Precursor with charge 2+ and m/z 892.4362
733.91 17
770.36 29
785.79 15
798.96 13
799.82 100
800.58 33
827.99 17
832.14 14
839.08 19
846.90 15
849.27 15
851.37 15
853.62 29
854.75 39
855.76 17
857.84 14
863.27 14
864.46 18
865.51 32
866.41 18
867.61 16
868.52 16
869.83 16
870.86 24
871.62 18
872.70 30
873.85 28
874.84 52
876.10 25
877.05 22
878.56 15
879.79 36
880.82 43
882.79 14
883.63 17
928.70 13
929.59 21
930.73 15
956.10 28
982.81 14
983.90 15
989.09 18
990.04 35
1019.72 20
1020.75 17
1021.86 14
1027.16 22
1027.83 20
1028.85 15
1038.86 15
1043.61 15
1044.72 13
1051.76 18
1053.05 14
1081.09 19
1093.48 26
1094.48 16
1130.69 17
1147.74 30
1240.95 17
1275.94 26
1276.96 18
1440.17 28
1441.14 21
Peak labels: 883.63 [prec-H2O^2], 1019.72 [y9], 1147.74 [y10], 1275.94 [y11], 1276.96 [y11 M+1]
Best match: MITYQQEMEAAVLEK - highly likely
Mods: none; Molecular formula: C77H126N18O26S2; Share of listed intensity explained: 8%; Stretches of unproven order: M1-Y4, E7-K15

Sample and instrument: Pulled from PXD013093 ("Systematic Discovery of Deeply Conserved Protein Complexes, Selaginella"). Sample organism: Selaginella moellendorffii. Recorded for this sample: run type: fraction series; material: green tissue; extract: native protein extract, size exclusion chromatography; fraction: SEC fraction 04. For digestion, trypsin was used. Run on Orbitrap Fusion Lumos. Fragment m/z values are accurate only to about 0.5.